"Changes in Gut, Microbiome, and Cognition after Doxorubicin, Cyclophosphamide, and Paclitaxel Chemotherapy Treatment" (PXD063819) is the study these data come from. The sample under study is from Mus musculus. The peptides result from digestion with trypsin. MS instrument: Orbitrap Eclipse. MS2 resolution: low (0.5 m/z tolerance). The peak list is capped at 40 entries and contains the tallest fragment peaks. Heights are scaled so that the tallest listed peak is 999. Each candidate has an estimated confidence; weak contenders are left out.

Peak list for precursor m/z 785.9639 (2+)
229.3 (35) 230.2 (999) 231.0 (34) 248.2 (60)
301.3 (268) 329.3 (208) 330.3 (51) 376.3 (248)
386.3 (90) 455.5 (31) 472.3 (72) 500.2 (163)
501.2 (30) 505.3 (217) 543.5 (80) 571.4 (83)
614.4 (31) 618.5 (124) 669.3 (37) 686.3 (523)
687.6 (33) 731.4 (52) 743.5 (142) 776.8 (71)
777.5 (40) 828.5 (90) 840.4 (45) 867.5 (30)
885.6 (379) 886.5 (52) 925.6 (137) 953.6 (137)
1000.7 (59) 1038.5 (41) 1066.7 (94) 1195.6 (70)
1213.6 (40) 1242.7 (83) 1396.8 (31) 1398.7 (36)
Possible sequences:
* [TMT6plex]-VGNADGPLIEK[TMT6plex] - 99%
Modifications: a TMT 6/10/11-plex tag on the N-terminus and a TMT 6/10/11-plex tag on K11 | Molecular formula: C64[13C]8H121N15[15N]2O21 | Monoisotopic mass: 1569.9132 Da | Mass error: +0.0 ppm | Explained intensity: 70% | Cleavages seen: 10 of 10 | Protein: Cubilin (Cubn, Q9JLB4) | Species: Mus musculus | Observed mass: 1569.913 Da
Fragment annotation:
229.3 (35) [?] 230.2 (999) [?] 231.0 (34) [?] 248.2 (60) [?]
301.3 (268) [a1] 329.3 (208) [b1] 330.3 (51) [?] 376.3 (248) [y1]
386.3 (90) [b2] 455.5 (31) [?] 472.3 (72) [a3] 500.2 (163) [b3]
501.2 (30) [b3 13C] 505.3 (217) [y2] 543.5 (80) [a4] 571.4 (83) [b4]
614.4 (31) [?] 618.5 (124) [y3] 669.3 (37) [b5-NH3] 686.3 (523) [b5]
687.6 (33) [?] 731.4 (52) [y4] 743.5 (142) [b6] 776.8 (71) [?]
777.5 (40) [?] 828.5 (90) [y5] 840.4 (45) [b7] 867.5 (30) [y6-H2O]
885.6 (379) [y6] 886.5 (52) [y6 13C] 925.6 (137) [a8] 953.6 (137) [b8]
1000.7 (59) [y7] 1038.5 (41) [a9] 1066.7 (94) [b9] 1195.6 (70) [b10]
1213.6 (40) [?] 1242.7 (83) [y10] 1396.8 (31) [?] 1398.7 (36) [?]